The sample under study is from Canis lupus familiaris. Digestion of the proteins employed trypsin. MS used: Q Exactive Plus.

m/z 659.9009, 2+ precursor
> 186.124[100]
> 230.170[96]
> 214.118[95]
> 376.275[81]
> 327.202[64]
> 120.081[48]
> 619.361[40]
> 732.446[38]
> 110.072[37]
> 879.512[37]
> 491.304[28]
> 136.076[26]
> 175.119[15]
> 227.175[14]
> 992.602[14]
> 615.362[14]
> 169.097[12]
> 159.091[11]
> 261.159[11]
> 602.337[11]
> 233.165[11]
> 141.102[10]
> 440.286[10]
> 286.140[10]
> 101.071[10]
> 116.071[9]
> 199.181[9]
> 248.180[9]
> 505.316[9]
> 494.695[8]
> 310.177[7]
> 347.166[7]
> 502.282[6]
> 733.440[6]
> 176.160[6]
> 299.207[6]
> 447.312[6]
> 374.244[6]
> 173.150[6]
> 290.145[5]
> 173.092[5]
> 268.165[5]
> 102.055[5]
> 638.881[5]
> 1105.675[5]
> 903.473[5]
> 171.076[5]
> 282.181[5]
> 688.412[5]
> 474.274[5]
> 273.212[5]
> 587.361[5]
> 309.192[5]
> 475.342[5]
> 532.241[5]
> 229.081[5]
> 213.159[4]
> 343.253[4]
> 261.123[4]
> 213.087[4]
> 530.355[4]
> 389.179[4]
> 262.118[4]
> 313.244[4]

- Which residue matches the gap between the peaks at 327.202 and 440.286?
  A residue mass of 113.084, that of leucine or isoleucine (L/I), matches the observed gap of 113.084.

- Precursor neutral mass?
  Computed: 1317.787 Da. Method: (m/z − 1.00728) × 2.

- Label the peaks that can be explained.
  Q immonium 101.071; F immonium 120.081; a2 186.124; int(LL-CO) 199.181; int(VL) 213.159; b2 214.118; int(LL) 227.175; tag ion 230.170; int(LF-CO) 233.165; int(LF) 261.159; a3 299.207; b3-H2O 309.192; b3-NH3 310.177; b3 327.202; int(LLF) 374.244; y1 376.275; b4 440.286; y2-NH3 474.274; y2 491.304; y3-NH3 602.337; y3 619.361; y4 732.446; y5 879.512; y6 992.602; y7 1105.675

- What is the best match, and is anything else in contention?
  NVLLFLQDK(+229.16) [secure]

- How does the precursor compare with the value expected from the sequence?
  Expected m/z 659.9002; deviation +1.0 ppm.

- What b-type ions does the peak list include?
  b2, b3 and b4.